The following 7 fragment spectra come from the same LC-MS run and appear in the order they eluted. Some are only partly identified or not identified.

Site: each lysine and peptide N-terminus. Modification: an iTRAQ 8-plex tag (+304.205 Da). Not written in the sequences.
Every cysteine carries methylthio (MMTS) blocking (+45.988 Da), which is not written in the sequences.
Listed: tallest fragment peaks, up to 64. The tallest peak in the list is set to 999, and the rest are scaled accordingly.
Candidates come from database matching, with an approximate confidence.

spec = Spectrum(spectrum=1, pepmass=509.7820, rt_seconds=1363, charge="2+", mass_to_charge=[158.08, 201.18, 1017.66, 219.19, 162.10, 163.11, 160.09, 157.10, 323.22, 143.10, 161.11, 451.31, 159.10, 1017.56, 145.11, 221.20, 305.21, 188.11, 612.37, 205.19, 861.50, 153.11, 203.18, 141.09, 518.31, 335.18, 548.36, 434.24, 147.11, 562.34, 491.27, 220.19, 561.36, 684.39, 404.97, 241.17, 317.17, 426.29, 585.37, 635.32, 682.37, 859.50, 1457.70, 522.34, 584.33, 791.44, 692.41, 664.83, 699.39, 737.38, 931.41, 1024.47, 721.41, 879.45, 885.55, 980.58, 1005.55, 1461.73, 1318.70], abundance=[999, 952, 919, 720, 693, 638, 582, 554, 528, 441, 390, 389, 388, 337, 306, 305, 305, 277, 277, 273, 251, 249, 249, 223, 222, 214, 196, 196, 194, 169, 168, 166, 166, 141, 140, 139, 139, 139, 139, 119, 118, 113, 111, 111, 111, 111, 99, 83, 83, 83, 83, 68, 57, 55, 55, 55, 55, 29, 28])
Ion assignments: no ion series assigned
Possible peptides: unidentified

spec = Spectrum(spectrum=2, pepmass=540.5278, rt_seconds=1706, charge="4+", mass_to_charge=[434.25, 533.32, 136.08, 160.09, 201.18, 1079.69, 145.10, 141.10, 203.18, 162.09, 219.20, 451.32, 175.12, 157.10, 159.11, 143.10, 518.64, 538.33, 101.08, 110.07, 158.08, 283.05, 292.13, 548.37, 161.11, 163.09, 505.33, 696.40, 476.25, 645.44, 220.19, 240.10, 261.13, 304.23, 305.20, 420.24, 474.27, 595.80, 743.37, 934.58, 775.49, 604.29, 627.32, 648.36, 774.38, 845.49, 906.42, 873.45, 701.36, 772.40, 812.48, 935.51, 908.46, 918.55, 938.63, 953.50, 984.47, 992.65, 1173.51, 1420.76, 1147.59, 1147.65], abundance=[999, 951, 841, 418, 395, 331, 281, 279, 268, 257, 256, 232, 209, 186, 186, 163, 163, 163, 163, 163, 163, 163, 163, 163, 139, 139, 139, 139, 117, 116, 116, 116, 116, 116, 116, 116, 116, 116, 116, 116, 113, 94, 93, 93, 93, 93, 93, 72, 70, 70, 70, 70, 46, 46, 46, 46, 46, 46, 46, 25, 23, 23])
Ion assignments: no ion series assigned
Possible peptides: no confident match

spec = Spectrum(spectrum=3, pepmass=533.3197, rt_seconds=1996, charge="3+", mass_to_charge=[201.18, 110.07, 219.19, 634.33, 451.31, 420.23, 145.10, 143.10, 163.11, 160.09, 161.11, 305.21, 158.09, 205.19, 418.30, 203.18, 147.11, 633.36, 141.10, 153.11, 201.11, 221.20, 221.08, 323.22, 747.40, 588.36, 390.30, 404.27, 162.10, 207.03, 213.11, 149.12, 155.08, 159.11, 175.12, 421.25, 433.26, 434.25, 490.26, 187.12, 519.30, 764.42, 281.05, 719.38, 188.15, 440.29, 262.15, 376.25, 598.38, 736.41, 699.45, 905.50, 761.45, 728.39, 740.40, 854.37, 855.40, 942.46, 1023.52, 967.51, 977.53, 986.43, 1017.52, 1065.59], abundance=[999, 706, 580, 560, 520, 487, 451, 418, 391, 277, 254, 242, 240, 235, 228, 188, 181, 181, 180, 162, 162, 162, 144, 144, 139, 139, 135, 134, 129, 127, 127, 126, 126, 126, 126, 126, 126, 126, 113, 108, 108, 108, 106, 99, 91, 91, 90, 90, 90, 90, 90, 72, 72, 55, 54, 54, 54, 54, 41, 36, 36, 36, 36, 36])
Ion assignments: no ion series assigned
Possible peptides: unidentified

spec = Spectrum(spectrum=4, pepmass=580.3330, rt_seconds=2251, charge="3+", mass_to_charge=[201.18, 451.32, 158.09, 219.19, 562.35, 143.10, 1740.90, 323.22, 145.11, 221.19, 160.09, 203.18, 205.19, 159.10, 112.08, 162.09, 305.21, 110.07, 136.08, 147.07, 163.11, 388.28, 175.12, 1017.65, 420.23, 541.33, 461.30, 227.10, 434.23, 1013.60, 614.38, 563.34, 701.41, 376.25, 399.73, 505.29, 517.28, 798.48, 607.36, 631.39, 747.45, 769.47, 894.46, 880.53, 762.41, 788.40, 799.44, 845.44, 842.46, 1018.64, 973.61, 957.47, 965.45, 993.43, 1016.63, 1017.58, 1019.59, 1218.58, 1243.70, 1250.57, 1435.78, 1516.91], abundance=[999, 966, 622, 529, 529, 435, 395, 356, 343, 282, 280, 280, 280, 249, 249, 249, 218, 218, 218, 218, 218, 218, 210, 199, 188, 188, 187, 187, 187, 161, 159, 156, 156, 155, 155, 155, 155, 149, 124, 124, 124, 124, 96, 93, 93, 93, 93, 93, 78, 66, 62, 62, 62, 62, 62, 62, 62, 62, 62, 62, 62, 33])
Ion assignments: no ion series assigned
Possible peptides: unidentified

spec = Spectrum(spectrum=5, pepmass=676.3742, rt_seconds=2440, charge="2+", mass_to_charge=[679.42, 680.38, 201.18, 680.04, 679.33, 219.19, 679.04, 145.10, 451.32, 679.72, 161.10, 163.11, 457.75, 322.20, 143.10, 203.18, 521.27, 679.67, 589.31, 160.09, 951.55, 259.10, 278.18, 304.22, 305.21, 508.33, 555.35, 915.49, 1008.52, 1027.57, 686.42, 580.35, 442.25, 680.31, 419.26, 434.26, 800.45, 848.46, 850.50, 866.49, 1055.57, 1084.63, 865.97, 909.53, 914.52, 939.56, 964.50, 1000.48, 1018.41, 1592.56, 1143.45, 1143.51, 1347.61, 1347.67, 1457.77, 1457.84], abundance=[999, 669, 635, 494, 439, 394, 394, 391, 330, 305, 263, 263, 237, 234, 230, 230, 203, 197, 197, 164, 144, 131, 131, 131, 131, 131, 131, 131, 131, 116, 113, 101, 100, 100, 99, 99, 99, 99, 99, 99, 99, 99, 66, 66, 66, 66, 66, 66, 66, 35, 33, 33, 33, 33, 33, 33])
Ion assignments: no ion series assigned
Possible peptides: no reliable match

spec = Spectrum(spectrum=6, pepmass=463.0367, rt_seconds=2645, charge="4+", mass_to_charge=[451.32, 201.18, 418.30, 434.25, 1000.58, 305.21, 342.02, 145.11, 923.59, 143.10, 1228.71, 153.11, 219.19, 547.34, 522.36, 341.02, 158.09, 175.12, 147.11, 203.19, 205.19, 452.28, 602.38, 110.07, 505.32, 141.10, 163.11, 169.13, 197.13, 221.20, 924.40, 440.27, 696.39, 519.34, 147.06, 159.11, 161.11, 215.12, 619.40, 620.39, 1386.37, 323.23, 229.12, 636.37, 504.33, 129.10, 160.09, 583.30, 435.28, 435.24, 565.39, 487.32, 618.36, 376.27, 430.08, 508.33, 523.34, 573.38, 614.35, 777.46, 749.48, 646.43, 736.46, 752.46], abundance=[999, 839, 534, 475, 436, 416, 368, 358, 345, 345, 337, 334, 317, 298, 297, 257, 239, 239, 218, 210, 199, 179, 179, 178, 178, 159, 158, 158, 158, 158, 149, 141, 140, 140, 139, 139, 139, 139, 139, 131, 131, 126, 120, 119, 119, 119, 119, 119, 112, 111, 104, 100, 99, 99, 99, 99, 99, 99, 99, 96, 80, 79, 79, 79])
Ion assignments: no ion series assigned
Possible peptides: unassigned

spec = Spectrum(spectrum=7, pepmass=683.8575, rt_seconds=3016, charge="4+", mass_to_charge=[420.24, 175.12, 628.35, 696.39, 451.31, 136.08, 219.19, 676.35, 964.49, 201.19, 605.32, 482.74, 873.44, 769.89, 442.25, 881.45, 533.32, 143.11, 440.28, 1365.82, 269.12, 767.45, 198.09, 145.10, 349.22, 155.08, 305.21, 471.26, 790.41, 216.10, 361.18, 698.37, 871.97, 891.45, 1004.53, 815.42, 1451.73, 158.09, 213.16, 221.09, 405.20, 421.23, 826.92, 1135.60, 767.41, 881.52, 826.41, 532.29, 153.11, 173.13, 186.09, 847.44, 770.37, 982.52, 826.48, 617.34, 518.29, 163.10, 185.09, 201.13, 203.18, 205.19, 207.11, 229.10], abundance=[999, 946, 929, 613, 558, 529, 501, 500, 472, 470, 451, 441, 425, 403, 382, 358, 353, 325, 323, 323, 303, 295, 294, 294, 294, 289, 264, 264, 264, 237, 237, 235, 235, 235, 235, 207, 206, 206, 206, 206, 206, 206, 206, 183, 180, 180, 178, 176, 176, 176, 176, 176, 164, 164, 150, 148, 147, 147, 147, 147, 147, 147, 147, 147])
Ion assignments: no ion series assigned
Possible peptides: none found

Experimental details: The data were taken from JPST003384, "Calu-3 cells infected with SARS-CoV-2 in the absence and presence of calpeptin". The sample was prepared from Homo sapiens. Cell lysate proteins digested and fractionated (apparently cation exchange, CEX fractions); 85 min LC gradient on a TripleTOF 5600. The enzyme used for digestion was trypsin. Acquired on TripleTOF 5600.